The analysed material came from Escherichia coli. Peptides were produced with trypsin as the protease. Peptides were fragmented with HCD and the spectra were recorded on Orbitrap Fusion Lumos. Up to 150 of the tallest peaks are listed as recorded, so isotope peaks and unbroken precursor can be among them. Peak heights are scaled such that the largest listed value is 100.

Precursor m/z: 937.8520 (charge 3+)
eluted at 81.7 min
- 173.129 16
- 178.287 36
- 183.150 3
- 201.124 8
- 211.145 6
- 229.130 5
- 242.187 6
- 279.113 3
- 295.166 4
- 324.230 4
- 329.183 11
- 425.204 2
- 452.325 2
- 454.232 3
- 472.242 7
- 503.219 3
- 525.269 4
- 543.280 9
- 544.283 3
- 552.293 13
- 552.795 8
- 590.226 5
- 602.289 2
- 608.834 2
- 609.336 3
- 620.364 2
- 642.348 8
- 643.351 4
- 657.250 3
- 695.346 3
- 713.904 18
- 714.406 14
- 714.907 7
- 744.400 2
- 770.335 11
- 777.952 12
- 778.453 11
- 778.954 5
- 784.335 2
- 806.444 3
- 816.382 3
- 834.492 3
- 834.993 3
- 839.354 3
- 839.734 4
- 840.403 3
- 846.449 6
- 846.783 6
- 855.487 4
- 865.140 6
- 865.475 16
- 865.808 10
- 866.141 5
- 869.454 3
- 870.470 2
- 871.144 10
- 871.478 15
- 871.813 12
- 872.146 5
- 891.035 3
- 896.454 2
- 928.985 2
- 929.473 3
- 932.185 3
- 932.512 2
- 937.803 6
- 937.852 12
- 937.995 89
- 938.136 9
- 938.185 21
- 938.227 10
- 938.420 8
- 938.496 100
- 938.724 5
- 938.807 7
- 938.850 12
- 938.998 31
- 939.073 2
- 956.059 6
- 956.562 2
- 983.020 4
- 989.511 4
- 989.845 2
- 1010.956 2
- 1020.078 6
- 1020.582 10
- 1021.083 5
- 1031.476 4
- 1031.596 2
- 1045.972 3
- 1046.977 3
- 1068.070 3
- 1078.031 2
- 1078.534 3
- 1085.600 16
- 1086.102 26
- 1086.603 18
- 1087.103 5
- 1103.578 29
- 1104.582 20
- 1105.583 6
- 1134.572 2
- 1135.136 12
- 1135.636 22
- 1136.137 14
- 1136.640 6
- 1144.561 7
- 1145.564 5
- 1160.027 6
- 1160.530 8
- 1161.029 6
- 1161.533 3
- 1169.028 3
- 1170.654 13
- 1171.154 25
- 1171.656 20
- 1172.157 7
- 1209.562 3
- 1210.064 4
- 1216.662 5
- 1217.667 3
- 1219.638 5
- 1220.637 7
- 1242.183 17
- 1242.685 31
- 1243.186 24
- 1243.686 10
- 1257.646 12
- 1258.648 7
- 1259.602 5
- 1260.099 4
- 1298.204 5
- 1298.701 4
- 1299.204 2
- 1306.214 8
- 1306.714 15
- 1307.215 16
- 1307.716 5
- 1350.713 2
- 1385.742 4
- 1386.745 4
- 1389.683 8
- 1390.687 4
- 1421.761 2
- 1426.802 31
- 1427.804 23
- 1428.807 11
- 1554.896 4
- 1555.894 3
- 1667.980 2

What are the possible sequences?
SLQE[+14.0157]AVMEEIIKPILPAEWLTSATK
Estimated confidence: 0.90
Could also be: none in contention

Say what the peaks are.
a2+ = 173.129; int PI-CO = 183.150; b2+ = 201.124; int PI = 211.145; int IK = 242.187; int PIL = 324.230; b3+ = 329.183; int IIKP = 452.325; b4-H2O+ = 454.232; b4+ = 472.242; int MEEI = 503.219; b5-H2O+ = 525.269; b5+ = 543.280; b5+ isotope = 544.283; y10++ = 552.293; y10++ isotope = 552.795; y11++ = 608.834; y11++ isotope = 609.336; y6+ = 620.364; b6+ = 642.348; b6+ isotope = 643.351; y13++ = 713.904; y13++ isotope = 714.406; y13++ 2nd isotope = 714.907; y14++ = 777.952; y14++ isotope = 778.453; y14++ 2nd isotope = 778.954; y7+ = 806.444; y15++ = 834.492; y15++ isotope = 834.993; y23+++ = 871.144; y23+++ isotope = 871.478; y23+++ 2nd isotope = 871.813; y23+++ 3rd isotope = 872.146; y16++ = 891.035; precursor+++ = 937.852; precursor+++ isotope = 938.185; y18++ = 1020.078; y18++ isotope = 1020.582; y18++ 2nd isotope = 1021.083; b9+ = 1031.476; y19++ = 1085.600; y19++ isotope = 1086.102; y19++ 2nd isotope = 1086.603; y19++ 3rd isotope = 1087.103; y10+ = 1103.578; y10+ isotope = 1104.582; y10+ 2nd isotope = 1105.583; y20++ = 1135.136; y20++ isotope = 1135.636; y20++ 2nd isotope = 1136.137; y20++ 3rd isotope = 1136.640; b10+ = 1144.561; b10+ isotope = 1145.564; y21++ = 1170.654; y21++ isotope = 1171.154; y21++ 2nd isotope = 1171.656; y21++ 3rd isotope = 1172.157; y11+ = 1216.662; y11+ isotope = 1217.667; y22++ = 1242.183; y22++ isotope = 1242.685; y22++ 2nd isotope = 1243.186; y22++ 3rd isotope = 1243.686; b11+ = 1257.646; b11+ isotope = 1258.648; y23++ = 1306.214; y23++ isotope = 1306.714; y23++ 2nd isotope = 1307.215; y23++ 3rd isotope = 1307.716; b12+ = 1385.742; b12+ isotope = 1386.745; y13+ = 1426.802; y13+ isotope = 1427.804; y13+ 2nd isotope = 1428.807; y14+ = 1554.896; y14+ isotope = 1555.894; y15+ = 1667.980